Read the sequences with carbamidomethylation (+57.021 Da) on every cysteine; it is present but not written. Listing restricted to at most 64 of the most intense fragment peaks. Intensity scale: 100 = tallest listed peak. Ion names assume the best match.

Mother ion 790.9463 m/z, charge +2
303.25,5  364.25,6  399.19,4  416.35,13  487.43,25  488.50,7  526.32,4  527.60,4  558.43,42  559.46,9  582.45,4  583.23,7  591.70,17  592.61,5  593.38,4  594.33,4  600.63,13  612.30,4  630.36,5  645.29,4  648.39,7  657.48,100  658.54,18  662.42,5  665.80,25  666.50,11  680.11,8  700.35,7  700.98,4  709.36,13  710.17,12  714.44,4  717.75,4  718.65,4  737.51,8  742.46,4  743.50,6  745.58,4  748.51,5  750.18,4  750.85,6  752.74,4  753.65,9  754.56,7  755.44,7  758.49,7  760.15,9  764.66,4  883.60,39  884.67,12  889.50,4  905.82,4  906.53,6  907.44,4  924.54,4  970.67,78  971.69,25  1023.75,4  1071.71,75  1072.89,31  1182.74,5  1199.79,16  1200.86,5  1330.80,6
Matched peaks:
303.25  y2 +KR
416.35  y3 +L
487.43  y4 +A
558.43  y5 +A
657.48  y6 +V
883.60  y8 +LI
970.67  y9 +S
1071.71  y10 +T
1199.79  y11 +Q
600.63  y11++
1330.80  y12 +M
665.80  y12++
709.36  y13++ +S
924.54  b8
1182.74  y11-NH3
591.70  y11-H2O++
364.25  b3-H2O
906.53  b8-H2O
583.23  a5
488.50  y4 M+1
559.46  y5 M+1
658.54  y6 M+1
884.67  y8 M+1
971.69  y9 M+1
1072.89  y10 M+1
1200.86  y11 M+1
Top candidate: YSMQTSLIVAALKR
Probability: 99%
Modified residues: none
Share of listed intensity explained: 74%
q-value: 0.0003
Species: Mus musculus
Measured neutral mass: 1579.878 Da

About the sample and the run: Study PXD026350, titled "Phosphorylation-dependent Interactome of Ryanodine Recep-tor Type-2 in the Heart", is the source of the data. This sample is of Mus musculus origin. Conditions of this sample: material: heart ventricle lysate; treatment: anti-RyR2 antibody. The protein sample was treated with trypsin for digestion. Instrument: LTQ Orbitrap Discovery (fragmentation by CID). MS2 resolution: low (0.5 m/z tolerance).